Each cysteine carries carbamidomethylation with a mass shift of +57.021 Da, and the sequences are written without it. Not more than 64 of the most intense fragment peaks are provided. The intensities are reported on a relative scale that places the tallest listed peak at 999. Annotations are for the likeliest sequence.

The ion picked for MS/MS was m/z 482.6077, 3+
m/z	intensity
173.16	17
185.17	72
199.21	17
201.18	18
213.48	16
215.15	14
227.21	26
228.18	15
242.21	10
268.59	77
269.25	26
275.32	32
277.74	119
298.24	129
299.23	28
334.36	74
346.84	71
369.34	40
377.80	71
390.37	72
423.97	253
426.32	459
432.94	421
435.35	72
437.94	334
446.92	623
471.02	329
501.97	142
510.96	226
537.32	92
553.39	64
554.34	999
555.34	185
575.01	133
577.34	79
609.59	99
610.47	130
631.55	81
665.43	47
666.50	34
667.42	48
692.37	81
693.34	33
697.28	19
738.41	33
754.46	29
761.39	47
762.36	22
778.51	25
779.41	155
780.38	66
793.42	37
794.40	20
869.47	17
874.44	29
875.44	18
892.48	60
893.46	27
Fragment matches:
  185.17 y(1) +R[+10.0083]
  298.24 y(2) +L
  426.32 y(3) +Q
  554.34 y(4) +Q
  277.74 y(4)^2
  667.42 y(5) +L
  334.36 y(5)^2
  754.46 y(6) +S
  377.80 y(6)^2
  869.47 y(7) +D
  435.35 y(7)^2
  577.34 b(5)
  692.37 b(6) +D
  346.84 b(6)^2
  779.41 b(7) +S
  390.37 b(7)^2
  892.48 b(8) +L
  446.92 b(8)^2
  510.96 b(9)^2 +Q
  575.01 b(10)^2 +Q
  631.55 b(11)^2 +L
  537.32 y(4)-NH3
  761.39 b(7)-H2O
  874.44 b(8)-H2O
  437.94 b(8)-H2O^2
  501.97 b(9)-H2O^2
  555.34 y(4) 13C
  693.34 b(6) 13C
  780.38 b(7) 13C
  893.46 b(8) 13C
Leading candidate: LNHLVDSLQQLR[+10.0083]
Confidence: 99%
Could also be: none
Error: -0.9 ppm; Intensity explained: 71%; Backbone bonds with an ion: 7 of 11; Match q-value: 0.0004; Protein match: Nuclear pore complex protein Nup214 (NUP214, P35658); Location: 875-886; Measured neutral mass: 1444.801 Da; Residues whose order the peaks leave open: L1-V5

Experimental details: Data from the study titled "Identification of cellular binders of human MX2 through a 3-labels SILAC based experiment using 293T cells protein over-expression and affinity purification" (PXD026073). Sample organism: Homo sapiens. The sample: strain: 293T; material: cell lysate; extract: streptavidin affinity purification. Protease for the digest: trypsin. MS used: LTQ Orbitrap Velos. Fragment m/z values are accurate only to about 0.5.